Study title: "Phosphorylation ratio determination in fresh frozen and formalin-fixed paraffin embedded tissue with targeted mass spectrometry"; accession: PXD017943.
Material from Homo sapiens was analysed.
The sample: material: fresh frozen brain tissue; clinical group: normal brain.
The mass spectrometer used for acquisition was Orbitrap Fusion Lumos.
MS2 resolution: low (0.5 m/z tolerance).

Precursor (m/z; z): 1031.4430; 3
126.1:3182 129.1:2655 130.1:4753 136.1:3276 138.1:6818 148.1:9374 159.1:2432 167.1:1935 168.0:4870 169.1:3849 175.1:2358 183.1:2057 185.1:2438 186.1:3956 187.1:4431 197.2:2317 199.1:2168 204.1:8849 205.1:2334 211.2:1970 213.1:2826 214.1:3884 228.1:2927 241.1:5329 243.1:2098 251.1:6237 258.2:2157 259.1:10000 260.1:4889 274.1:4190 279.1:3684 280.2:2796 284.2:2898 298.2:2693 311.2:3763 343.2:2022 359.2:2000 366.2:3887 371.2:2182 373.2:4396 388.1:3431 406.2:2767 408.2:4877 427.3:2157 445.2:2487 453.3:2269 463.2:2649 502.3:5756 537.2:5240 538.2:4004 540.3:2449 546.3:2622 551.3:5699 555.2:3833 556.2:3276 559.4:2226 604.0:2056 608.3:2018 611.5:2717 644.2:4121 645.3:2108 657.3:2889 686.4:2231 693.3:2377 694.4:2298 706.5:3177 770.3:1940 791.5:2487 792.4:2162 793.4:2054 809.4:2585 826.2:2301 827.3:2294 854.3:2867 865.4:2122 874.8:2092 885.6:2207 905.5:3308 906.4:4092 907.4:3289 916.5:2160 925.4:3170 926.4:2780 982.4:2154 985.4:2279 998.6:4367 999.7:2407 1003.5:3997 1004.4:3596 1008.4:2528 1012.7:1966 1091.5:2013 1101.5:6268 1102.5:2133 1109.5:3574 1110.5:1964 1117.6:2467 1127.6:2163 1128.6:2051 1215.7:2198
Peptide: HGGS(ph)PQPLATTPLSQEPVNPPS(ph)EAS(ph)PTR
Posterior probability: 95%
Alternative assignments: none found
Modified residues: phosphorylation on S4, phosphorylation on S22 and phosphorylation on S25 | Formula: C122H197N36O52P3 | Precursor error: -0.6 ppm | Intensity explained: 19%
Peaks accounted for:
175.1 y1+
373.2 y3+
540.3 y4+
1101.5 y9+
706.5 y12++
644.2 b6+
854.3 b8+
925.4 b9+
463.2 b9++
1127.6 b11+
258.2 y2-H2O+
809.4 y7-H3PO4+
906.4 y8-H3PO4+
1003.5 y9-H3PO4+
1117.6 y10-H3PO4+
546.3 b6-H3PO4+
1008.4 b10-H2O+
167.1 a2+
645.3 b6+ M+1
1102.5 y9+ M+1